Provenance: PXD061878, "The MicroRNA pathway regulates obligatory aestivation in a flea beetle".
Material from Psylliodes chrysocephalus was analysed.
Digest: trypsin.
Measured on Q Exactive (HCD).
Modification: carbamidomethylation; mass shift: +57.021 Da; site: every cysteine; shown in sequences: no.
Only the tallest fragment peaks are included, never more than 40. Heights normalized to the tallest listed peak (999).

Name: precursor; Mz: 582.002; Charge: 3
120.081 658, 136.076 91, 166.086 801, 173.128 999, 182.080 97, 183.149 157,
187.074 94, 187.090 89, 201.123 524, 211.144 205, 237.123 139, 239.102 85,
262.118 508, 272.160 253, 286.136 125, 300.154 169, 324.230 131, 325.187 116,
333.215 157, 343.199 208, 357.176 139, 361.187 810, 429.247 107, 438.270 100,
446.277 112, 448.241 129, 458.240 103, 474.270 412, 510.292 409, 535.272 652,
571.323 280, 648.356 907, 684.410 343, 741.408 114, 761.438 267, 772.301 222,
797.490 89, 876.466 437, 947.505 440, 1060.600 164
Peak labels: 333.22 [y(3) +SVK], 448.24 [y(4) +D], 535.27 [y(5) +S], 648.36 [y(6) +L], 761.44 [y(7) +I], 876.47 [y(8) +D], 947.51 [y(9) +A], 262.12 [b(2) +FN], 361.19 [b(3) +V], 474.27 [b(4) +I], 571.32 [b(5) +P], 684.41 [b(6) +I], 797.49 [b(7) +L], 446.28 [a(4)], 173.13 [int. LS-CO], 183.15 [int. IP-CO], 201.12 [int. LS], 211.14 [int. IP], 300.15 [int. LAD], 324.23 [int. IPI], 510.29 [int. PILAD], 120.08 [Imm-F]
Leading candidate: FNVIPILADILSDSVK
How sure: 0.99
Mods: none
Elemental formula: C81H134N18O24
Monoisotopic mass: 1742.9818 Da
Intensity explained: 74%
Bond coverage: 12 of 15
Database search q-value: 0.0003
Protein match: ATPase V1 complex subunit H C-terminal domain-containing protein (PSYICH_LOCUS10619, A0A9P0D3Q9)
Protein positions: 296-311
Taxon: Psylliodes chrysocephalus
Neutral mass: 1742.984 Da
Stretches of unproven order: F1-N2, S14-K16